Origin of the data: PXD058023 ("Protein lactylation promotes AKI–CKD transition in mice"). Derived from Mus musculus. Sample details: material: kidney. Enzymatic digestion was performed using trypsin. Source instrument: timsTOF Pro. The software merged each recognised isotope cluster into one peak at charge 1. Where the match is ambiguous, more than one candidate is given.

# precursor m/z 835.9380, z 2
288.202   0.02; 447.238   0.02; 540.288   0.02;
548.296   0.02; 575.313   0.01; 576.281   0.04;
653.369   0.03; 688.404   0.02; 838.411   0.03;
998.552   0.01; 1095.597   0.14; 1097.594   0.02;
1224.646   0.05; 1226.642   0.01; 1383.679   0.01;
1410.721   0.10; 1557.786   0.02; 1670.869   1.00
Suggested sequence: LFWEPMK[hydroxyisobutyryl]IHDIR
Conf.: good, 85%
Runners-up: none of these (speculative, 15%)
Chemical formula: C79H119N19O19S | Cleavages seen: 8 of 11 | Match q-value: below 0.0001 | From protein: Glutathione peroxidase 3 (Gpx3, P46412) | Position in protein: 169-180 | Order taken from the database: M6-K7, H9-D10, I11-R12
Annotation:
* 288.202 = y_2
* 540.288 = y_4
* 653.369 = y_5
* 998.552 = y_7
* 1095.597 = y_8
* 548.296 = y_8²⁺
* 1224.646 = y_9
* 1410.721 = y_10
* 1557.786 = y_11
* 447.238 = b_3
* 576.281 = b_4
* 1383.679 = b_10
* 1670.869 = precursor